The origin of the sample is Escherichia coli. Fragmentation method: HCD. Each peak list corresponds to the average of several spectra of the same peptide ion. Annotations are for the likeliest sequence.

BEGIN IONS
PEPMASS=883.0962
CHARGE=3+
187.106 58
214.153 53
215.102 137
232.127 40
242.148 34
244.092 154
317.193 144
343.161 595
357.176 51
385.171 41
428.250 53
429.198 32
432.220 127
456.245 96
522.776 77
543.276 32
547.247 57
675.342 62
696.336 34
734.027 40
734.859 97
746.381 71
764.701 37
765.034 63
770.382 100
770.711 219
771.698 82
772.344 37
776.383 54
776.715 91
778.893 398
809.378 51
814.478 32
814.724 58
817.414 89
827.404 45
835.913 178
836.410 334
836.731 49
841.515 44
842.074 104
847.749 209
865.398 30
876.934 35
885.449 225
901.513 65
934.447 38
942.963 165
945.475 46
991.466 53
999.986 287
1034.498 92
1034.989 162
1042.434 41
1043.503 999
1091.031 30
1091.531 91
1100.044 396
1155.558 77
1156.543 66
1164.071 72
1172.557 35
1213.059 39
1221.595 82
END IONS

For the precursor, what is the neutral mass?
That works out to 2646.267 Da: (m/z − 1.00728) × 3.

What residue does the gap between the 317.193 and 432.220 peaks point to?
The observed gap, 115.027, agrees with the residue mass of aspartate (D), 115.027.

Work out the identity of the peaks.
b3+ 343.161, y3+ 317.193, b2+ 215.102, y4+ 432.220, b4+ 456.245, y8+ 817.414, y10++ 522.776, y7+ 746.381, y6+ 675.342, a2+ 187.106, y5+ 547.247, a4+ 428.250, int(DQL) 357.176, y9+ 945.475, b7+ 772.344, b5+ 543.276

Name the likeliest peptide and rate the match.
#1 VDQLSNDVNA(+42.05)M(+15.99)RSDVQAAKDDAAR (0.99)

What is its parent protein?
Major outer membrane lipoprotein Lpp (lpp, P69776), residues 41 to 64.